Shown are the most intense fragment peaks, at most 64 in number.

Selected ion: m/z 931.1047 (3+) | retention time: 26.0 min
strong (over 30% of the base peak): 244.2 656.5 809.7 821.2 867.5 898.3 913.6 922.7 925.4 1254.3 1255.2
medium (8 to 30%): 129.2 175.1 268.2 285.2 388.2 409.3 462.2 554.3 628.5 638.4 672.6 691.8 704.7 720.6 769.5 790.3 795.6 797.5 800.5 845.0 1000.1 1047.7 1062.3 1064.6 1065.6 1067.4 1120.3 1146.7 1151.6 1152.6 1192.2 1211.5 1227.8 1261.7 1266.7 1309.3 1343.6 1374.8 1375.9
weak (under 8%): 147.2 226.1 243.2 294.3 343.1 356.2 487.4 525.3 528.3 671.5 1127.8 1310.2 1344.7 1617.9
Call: KRPYNSIYETREPTEEEMEAYR
Confidence: 99%
Alternatives: none
Molecular formula: C120H183N33O42S
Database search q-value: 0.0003
From protein: Pre-mRNA-splicing factor SLU7 (Slu7, Q8BHJ9)
Precursor neutral mass: 2790.292 Da
Order not fixed by the main ion series: K1-R2, P3-N5, S6-E9, T10-R11, P13-E17
Fragment ions: y1 at 175.1; y3 at 409.3; y13++ at 821.2; y17++ at 1067.4; b2 at 285.2; b9 at 1151.6; b11++ at 704.7; b12++ at 769.5; b17++ at 1062.3; b18++ at 1127.8; b19++ at 1192.2; b20++ at 1227.8; b21++ at 1309.3; b2-NH3 at 268.2; b4-NH3 at 528.3; b13-NH3 at 1617.9; y20++ or y10 at 1254.3; p-H2O+++ at 925.4; b9 isotope at 1152.6

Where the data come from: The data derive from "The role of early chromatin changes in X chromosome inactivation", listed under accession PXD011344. organism=Mus musculus. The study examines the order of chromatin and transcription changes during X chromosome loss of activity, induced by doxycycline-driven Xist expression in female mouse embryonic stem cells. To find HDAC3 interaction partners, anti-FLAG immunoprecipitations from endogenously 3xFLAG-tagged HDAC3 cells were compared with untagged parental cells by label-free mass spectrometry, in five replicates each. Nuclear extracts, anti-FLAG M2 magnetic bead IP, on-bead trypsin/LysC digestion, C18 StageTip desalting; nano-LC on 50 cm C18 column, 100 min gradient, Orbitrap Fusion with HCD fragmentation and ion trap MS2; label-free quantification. Protein digestion was performed with trypsin. For these measurements the instrument was Orbitrap Fusion and fragmentation was done by HCD. The fragment scans are low resolution (about ±0.5 m/z).